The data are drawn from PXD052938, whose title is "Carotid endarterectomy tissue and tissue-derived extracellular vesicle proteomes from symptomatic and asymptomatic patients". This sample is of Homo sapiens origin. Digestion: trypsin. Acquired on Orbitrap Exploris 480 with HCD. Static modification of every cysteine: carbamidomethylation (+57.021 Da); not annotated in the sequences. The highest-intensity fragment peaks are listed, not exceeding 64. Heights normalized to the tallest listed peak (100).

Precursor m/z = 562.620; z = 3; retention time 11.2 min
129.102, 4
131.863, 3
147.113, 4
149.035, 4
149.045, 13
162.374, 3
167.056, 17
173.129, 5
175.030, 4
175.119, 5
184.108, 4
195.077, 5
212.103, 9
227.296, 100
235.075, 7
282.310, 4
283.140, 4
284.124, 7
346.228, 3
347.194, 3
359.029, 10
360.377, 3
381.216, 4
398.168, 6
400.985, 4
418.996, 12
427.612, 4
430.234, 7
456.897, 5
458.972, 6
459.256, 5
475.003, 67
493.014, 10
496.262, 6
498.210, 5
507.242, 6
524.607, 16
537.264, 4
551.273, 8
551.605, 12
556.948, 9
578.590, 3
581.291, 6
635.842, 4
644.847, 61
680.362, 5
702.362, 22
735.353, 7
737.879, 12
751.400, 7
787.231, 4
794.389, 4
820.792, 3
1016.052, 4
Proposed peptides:
* NPADPQRIPSNPSHR - 0.90
Modifications: none
Formula: C70H112N26O23
Theoretical neutral mass: 1684.8394 Da
Explained intensity: 31%
Bonds covered: 7 of 14
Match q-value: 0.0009
Source protein: EGF-containing fibulin-like extracellular matrix protein 1 (EFEMP1, Q12805)
Position in protein: 142-156
Protein's organism: Homo sapiens
Observed mass: 1684.838 Da
What each peak is:
129.102, 4 ?
131.863, 3 ?
147.113, 4 ?
149.035, 4 ?
149.045, 13 ?
162.374, 3 ?
167.056, 17 ?
173.129, 5 ?
175.030, 4 ?
175.119, 5 y1
184.108, 4 a2
195.077, 5 b2-NH3
212.103, 9 b2
227.296, 100 ?
235.075, 7 ?
282.310, 4 ?
283.140, 4 b3
284.124, 7 PAD internal
346.228, 3 ?
347.194, 3 ?
359.029, 10 ?
360.377, 3 ?
381.216, 4 ?
398.168, 6 b4
400.985, 4 ?
418.996, 12 ?
427.612, 4 ?
430.234, 7 ?
456.897, 5 ?
458.972, 6 ?
459.256, 5 ?
475.003, 67 ?
493.014, 10 ?
496.262, 6 y4
498.210, 5 ?
507.242, 6 ?
524.607, 16 y14(3+)
537.264, 4 ?
551.273, 8 ?
551.605, 12 ?
556.948, 9 prec-NH3(3+)
578.590, 3 ?
581.291, 6 ?
635.842, 4 y11-H2O(2+)
644.847, 61 y11(2+)
680.362, 5 ?
702.362, 22 y12(2+)
735.353, 7 ?
737.879, 12 y13(2+)
751.400, 7 ?
787.231, 4 ?
794.389, 4 y7
820.792, 3 ?
1016.052, 4 ?